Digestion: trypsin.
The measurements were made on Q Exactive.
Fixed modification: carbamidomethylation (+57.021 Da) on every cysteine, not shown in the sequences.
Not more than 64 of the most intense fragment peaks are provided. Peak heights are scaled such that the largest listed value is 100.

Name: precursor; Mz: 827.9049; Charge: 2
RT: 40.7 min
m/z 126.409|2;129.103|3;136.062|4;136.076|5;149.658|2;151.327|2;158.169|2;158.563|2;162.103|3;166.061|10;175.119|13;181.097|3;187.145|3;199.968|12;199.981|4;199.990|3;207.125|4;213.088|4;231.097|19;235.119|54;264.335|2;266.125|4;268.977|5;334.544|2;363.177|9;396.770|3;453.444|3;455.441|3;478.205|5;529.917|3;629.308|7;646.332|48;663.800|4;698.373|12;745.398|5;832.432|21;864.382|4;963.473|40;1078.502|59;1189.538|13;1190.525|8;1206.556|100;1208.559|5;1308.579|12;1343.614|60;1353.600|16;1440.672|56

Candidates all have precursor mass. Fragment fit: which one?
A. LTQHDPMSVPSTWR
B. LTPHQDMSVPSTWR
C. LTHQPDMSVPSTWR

Answer: B
Ion matches (b and y): 6 for A, 9 for B and 7 for C.

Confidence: 0.99
Marked peaks: 1206.556: y10, 1343.614: y11, 1078.502: y9, 1440.672: y12, 235.119: internal PH, 646.332: y5, 963.473: y8, 832.432: y7, 1189.538: y10-17, 175.119: y1, 363.177: internal PHQ, 629.308: y5-17, 745.398: y6, 478.205: internal PHQD, 207.125: internal PH-28, 266.125: internal HQ, 663.800: y11-17^2, 187.145: a2